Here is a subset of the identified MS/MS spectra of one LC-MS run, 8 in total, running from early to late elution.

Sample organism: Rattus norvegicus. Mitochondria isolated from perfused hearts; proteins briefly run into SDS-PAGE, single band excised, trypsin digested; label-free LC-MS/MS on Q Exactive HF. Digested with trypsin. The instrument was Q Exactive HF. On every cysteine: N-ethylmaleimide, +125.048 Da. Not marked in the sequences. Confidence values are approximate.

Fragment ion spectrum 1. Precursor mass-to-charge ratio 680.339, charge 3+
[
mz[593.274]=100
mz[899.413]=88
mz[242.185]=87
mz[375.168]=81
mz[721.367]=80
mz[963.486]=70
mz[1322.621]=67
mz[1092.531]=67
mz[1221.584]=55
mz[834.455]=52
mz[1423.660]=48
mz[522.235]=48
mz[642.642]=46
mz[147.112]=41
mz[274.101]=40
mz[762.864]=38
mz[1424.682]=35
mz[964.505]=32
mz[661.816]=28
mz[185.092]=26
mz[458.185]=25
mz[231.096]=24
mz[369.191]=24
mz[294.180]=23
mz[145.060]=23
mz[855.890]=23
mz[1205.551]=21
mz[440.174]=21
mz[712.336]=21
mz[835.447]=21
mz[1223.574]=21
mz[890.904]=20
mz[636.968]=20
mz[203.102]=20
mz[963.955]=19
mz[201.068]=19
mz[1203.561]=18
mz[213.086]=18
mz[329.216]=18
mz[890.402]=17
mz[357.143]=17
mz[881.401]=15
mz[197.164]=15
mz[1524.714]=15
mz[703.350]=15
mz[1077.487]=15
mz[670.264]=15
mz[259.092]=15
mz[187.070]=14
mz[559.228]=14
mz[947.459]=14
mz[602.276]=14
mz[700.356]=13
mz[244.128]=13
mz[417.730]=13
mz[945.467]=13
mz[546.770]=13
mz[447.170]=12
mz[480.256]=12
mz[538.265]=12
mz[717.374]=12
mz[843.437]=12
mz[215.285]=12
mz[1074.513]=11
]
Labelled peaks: int(SG) 145.060, y(1) 147.112, int(TT-H2O) 185.092, int(GE) 187.070, int(TT) 203.102, int(ET-H2O) 213.086, int(ET) 231.096, b(2) 242.185, int(EE) 259.092, int(SGE) 274.101, b(3) 329.216, y(2) 375.168, y(6)^2 417.730, int(AFC) 447.170, y(3) 522.235, y(8)-NH3^2 538.265, y(8)^2 546.770, y(4) 593.274, y(16)^3 642.642, y(10)^2 661.816, b(7)-NH3 700.356, y(11)^2 712.336, b(7) 717.374, y(5) 721.367, y(12)^2 762.864, y(6) 834.455, y(14)^2 855.890, y(15)-H2O^2 890.402, y(15)-NH3^2 890.904, y(15)^2 899.413, b(9) 947.459, y(7) 963.486, y(8)-H2O 1074.513, y(8) 1092.531, y(9)-H2O 1203.561, b(11) 1205.551, y(9) 1221.584, y(10) 1322.621, y(11) 1423.660, y(12) 1524.714
Assignment: LKSGETTTEEEIKAFCK [0.99]
Explained intensity: 76%

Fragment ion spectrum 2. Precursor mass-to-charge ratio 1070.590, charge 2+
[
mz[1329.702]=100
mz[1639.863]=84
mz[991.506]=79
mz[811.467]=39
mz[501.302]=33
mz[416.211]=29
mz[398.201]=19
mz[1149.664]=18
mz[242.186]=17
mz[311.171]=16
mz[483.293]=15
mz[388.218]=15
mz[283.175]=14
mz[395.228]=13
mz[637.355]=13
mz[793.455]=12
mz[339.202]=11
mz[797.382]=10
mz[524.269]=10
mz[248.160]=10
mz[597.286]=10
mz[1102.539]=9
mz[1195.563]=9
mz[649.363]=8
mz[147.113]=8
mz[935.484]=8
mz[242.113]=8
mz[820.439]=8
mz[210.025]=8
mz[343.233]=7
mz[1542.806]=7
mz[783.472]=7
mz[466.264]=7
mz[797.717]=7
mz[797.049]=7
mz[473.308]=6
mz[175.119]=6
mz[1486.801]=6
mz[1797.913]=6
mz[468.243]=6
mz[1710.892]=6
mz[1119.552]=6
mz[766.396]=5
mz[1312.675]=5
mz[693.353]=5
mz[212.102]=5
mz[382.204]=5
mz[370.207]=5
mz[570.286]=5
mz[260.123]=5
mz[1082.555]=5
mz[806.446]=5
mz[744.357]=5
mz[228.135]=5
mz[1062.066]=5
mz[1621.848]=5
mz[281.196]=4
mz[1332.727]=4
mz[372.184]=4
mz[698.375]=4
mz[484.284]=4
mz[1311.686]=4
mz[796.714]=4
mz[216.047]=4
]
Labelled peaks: y(1) 147.113, int(PGG) 212.102, int(TSA-H2O) 242.113, b(2) 242.186, y(2) 248.160, int(TSA) 260.123, int(PGGV) 311.171, int(PLQ) 339.202, b(3) 343.233, int(KTSA) 388.218, y(3) 395.228, int(PQEL) 468.243, a(5) 473.308, b(5)-H2O 483.293, b(5) 501.302, y(4) 524.269, int(PQELE) 597.286, y(5) 637.355, int(PLQPQE) 693.353, int(PQELEF) 744.357, y(6) 766.396, a(9) 783.472, b(9)-H2O 793.455, b(9) 811.467, y(15)^2 820.439, y(8) 991.506, precursor-NH3^2 1062.066, y(9)-NH3 1102.539, y(9) 1119.552, b(12) 1149.664, y(11)-H2O 1311.686, y(11)-NH3 1312.675, y(11) 1329.702, b(15)-NH3 1486.801, y(14) 1542.806, y(15)-H2O 1621.848, y(15) 1639.863, y(16) 1710.892, y(17) 1797.913
Assignment: LKTSAPGGVPLQPQELEFTK [0.99]
Explained intensity: 77% | Taxon: Rattus norvegicus

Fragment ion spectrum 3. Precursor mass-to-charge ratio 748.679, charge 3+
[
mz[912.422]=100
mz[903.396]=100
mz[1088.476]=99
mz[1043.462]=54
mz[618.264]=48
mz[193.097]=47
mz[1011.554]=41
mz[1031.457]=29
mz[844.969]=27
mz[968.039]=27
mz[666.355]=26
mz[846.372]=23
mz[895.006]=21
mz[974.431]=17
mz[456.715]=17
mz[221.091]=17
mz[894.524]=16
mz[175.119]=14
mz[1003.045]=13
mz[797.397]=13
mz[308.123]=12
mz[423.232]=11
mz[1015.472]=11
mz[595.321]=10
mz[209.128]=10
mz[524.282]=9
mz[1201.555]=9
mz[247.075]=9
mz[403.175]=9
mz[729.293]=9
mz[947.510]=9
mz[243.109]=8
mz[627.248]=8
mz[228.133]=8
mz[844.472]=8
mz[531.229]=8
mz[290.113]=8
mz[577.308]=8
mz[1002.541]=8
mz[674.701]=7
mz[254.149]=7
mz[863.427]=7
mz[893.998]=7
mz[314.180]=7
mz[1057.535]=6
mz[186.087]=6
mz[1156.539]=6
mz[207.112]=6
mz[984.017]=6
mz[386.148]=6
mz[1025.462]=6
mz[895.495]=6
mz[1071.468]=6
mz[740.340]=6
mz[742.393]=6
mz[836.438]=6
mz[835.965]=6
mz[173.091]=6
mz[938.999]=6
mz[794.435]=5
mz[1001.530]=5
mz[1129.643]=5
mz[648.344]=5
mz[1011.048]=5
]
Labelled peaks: b(2) 173.091, y(1) 175.119, int(GGA) 186.087, int(LGG) 228.133, int(GGAG) 243.109, int(MD) 247.075, y(2)-NH3 386.148, y(2) 403.175, b(4) 423.232, b(9)^2 456.715, b(5) 524.282, y(3) 531.229, b(6)-H2O 577.308, b(6) 595.321, y(4) 618.264, b(7)-H2O 648.344, b(7) 666.355, y(5)-H2O 729.293, b(8) 797.397, y(6) 846.372, y(7) 903.396, b(9) 912.422, y(8) 974.431, a(10) 1015.472, b(10)-H2O 1025.462, y(9) 1031.457, b(10) 1043.462, y(10) 1088.476, b(11) 1156.539, y(11) 1201.555
Assignment: TAIHTAAMDMLGGAGVESQCR [0.99]
Explained intensity: 64%

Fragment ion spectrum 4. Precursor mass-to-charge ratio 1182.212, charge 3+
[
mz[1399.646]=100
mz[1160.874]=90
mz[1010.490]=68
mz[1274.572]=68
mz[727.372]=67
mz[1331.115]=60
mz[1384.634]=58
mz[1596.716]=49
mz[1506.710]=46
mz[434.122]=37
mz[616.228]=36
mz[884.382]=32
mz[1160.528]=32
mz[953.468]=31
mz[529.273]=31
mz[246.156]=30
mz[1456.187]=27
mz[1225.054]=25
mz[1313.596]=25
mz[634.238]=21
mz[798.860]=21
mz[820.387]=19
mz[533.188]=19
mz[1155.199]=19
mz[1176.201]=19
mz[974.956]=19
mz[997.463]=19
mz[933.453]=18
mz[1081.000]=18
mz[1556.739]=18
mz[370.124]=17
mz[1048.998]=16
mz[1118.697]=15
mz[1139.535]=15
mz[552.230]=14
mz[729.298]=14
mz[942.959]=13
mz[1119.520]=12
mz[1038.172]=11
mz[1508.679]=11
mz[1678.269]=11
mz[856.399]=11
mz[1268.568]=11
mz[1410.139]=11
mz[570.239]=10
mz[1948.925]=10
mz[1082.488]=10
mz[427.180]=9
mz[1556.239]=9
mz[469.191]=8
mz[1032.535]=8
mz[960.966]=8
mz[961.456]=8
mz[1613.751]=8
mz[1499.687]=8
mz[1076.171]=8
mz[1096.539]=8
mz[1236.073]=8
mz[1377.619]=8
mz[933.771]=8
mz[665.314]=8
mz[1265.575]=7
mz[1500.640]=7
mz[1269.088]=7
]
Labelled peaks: y(2) 246.156, b(3)-CH4SO 370.124, b(3) 434.122, b(4)-CH4SO 469.191, y(5) 529.273, b(4) 533.188, b(5)-CH4SO 570.239, b(5)-H2O 616.228, b(5) 634.238, y(7) 727.372, y(16)^2 798.860, b(7)-CH4SO 820.387, b(7) 884.382, y(9) 953.468, b(16)^2 974.956, b(8) 997.463, y(10) 1010.490, b(9)-CH4SO 1032.535, b(18)^2 1081.000, y(21)^2 1082.488, b(9) 1096.539, y(11) 1139.535, y(22)^2 1160.528, precursor-CH4SO^3 1160.874, precursor-H2O^3 1176.201, y(23)^2 1225.054, y(24)-H2O^2 1265.575, y(24)^2 1274.572, y(13) 1313.596, y(25)^2 1331.115, y(14) 1384.634, y(26)^2 1399.646, y(27)^2 1456.187, y(28)^2 1506.710, b(27)^2 1508.679, y(29)^2 1556.239, y(29)^2 iso1 1556.739, y(16) 1596.716, y(30)^2 1613.751, y(31)^2 1678.269, b(16) 1948.925
Assignment: [Acetyl]-M[Oxidation]EDVTLHIVERPYSGYPDASSEGPEPTPGEAR [0.99]
Explained intensity: 83% | Taxon: Rattus norvegicus

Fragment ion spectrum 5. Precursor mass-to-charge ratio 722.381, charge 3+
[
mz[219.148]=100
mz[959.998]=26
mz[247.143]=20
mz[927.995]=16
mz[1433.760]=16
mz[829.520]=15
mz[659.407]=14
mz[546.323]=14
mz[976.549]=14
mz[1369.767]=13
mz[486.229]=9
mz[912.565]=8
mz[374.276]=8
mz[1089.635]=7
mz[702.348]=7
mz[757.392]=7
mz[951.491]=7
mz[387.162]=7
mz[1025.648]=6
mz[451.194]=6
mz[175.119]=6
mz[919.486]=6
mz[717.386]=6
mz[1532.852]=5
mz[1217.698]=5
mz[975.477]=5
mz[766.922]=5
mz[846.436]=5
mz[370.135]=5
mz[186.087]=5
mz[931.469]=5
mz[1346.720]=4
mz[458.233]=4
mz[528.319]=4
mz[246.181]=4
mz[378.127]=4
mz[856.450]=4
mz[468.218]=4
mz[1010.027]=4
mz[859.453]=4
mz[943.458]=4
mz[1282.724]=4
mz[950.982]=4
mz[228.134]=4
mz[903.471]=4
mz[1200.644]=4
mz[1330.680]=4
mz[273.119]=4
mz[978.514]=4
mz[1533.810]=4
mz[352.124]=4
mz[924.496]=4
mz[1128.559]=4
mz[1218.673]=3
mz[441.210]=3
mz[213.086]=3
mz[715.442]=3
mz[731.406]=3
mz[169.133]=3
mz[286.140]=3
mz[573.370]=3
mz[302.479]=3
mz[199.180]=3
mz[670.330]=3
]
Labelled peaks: int(GQ) 186.087, a(2) 219.148, int(QV) 228.134, y(2) 246.181, b(2) 247.143, int(SGQ) 273.119, int(LGD) 286.140, y(3) 374.276, y(5)-H2O 528.319, y(5) 546.323, y(6) 659.407, y(13)^2 717.386, y(14)^2 766.922, y(8) 829.520, y(16)^2 859.453, y(19)-CH4SO^2 927.995, y(19)-H2O^2 950.982, y(19)-H2O^2 iso1 951.491, y(19)^2 959.998, y(9) 976.549, b(20)^2 1010.027, y(10) 1089.635, y(11) 1217.698, y(12) 1346.720, y(13)-CH4SO 1369.767, y(13) 1433.760, y(14) 1532.852
Assignment: FVGGSGQVSEQIM[Oxidation]GLLGDKVK [0.99]
Explained intensity: 66% | Taxon: Rattus norvegicus

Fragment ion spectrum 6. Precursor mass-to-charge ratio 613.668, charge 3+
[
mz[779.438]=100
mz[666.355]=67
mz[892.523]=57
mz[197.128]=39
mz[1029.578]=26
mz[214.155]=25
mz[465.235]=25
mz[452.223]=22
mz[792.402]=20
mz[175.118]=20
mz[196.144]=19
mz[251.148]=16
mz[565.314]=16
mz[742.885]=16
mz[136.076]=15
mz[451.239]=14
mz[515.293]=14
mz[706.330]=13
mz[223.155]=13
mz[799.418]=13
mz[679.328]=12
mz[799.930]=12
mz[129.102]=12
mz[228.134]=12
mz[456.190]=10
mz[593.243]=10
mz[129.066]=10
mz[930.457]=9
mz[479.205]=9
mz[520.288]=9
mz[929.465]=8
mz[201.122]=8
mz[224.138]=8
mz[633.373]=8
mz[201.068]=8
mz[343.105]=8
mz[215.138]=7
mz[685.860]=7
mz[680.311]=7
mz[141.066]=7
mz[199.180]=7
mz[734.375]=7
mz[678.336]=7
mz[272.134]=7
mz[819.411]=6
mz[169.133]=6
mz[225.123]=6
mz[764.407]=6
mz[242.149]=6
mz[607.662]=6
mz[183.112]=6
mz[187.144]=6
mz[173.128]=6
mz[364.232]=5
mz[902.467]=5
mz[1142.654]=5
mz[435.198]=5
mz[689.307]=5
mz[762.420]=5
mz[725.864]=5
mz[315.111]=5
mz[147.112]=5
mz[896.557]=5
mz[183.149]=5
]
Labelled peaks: Imm-Y 136.076, y(1) 175.118, int(IT-CO) 187.144, int(IT-H2O) 197.128, a(2) 214.155, int(IT) 215.138, int(LH-CO) 223.155, b(2)-H2O 224.138, b(2)-NH3 225.123, int(LN) 228.134, b(2) 242.149, int(LH) 251.148, y(2)-NH3 272.134, int(NC-CO) 315.111, int(NC) 343.105, int(LHI) 364.232, y(3)-NH3 435.198, y(3) 452.223, int(LNC) 456.190, b(7)-H2O^2 465.235, int(CLH) 479.205, y(8)^2 515.293, int(NCLH) 593.243, precursor-H2O^3 607.662, y(5) 666.355, b(5)-NH3 680.311, y(10)^2 685.860, y(11)-NH3^2 734.375, y(11)^2 742.885, y(6) 779.438, b(6)-H2O 792.402, y(7) 892.523, b(7)-H2O 929.465, y(8) 1029.578, y(9) 1142.654
Assignment: QLLNCLHIITLYNR [0.99]
Explained intensity: 71%

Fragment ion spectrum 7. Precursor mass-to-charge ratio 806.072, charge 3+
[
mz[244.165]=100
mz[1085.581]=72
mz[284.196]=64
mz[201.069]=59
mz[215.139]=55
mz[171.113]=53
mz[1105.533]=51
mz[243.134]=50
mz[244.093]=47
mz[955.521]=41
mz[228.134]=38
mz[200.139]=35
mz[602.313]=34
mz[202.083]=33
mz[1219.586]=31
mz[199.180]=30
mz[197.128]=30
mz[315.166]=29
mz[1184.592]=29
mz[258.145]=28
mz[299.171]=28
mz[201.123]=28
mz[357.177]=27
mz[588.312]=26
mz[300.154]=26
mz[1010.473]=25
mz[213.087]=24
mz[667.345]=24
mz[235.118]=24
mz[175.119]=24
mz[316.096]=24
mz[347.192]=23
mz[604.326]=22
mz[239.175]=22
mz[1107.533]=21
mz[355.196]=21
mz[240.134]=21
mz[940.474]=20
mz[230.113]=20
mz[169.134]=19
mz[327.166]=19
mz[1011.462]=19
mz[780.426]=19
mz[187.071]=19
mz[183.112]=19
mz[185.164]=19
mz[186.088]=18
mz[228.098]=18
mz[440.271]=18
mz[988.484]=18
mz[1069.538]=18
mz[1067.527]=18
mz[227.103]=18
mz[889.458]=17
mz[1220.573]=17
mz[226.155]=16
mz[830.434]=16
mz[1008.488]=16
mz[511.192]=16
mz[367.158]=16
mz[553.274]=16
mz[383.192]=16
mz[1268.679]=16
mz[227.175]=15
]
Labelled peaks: b(2) 171.113, y(2)-H2O 226.155, y(2) 244.165, b(3) 284.196, y(3)-H2O 355.196, y(8)^2 553.274, y(5) 667.345, y(6) 780.426, y(7) 1008.488, y(15)^2 1010.473, b(9) 1069.538, y(8) 1105.533, y(9) 1219.586
Assignment: GLLLSCIEDKNPCIFFEPK [0.99]
Explained intensity: 25% | Taxon: Rattus norvegicus

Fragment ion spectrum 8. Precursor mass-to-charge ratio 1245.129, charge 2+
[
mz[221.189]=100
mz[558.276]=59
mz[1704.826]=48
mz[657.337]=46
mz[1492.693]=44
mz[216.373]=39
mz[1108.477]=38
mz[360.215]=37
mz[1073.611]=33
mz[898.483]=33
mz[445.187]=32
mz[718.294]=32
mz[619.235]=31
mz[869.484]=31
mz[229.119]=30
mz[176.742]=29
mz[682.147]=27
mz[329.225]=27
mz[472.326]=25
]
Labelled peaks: b(4) 445.187, b(5) 558.276, y(4) 619.235, b(6) 657.337, y(5) 718.294, b(8) 898.483, y(8) 1108.477, y(12) 1492.693, y(14) 1704.826
Assignment: SEVELVQIVIDGVNYLVDCEK [0.90]
Explained intensity: 49% | Taxon: Rattus norvegicus